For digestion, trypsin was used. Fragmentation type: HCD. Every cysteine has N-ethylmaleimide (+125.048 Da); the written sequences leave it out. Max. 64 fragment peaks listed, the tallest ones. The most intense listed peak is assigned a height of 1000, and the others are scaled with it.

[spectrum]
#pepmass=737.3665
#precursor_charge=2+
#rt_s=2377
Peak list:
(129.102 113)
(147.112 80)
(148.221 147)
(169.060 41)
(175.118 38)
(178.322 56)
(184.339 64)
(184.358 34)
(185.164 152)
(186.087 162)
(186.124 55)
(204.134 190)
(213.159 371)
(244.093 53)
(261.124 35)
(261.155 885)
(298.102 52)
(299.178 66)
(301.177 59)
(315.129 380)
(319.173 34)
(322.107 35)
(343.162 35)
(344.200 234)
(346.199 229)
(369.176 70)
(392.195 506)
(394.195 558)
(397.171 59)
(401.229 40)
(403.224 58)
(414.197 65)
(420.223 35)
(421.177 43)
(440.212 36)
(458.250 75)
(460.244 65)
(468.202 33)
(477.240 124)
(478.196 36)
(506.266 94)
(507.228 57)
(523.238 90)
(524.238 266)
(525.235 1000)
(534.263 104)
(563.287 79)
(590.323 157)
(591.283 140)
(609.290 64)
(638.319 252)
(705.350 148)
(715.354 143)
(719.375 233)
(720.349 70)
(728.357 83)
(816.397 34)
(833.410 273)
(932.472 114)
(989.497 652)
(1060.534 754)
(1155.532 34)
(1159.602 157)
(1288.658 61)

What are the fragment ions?
175.12 (y1 +R) | 319.17 (y3 +SG) | 420.22 (y4 +T) | 477.24 (y5 +G) | 590.32 (y6 +L) | 705.35 (y7 +D) | 833.41 (y8 +Q) | 932.47 (y9 +V) | 989.50 (y10 +G) | 1060.53 (y11 +A) | 1159.60 (y12 +V) | 186.09 (b2 +AN) | 315.13 (b3 +E) | 414.20 (b4 +V) | 169.06 (b2-17) | 298.10 (b3-17) | 397.17 (b4-17) | 468.20 (b5-17) | 728.36 (precursor-18^2) | 244.09 (int. NE) | 343.16 (int. NEV)

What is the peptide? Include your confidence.
ANEVAGVQDLGTSGR [99%]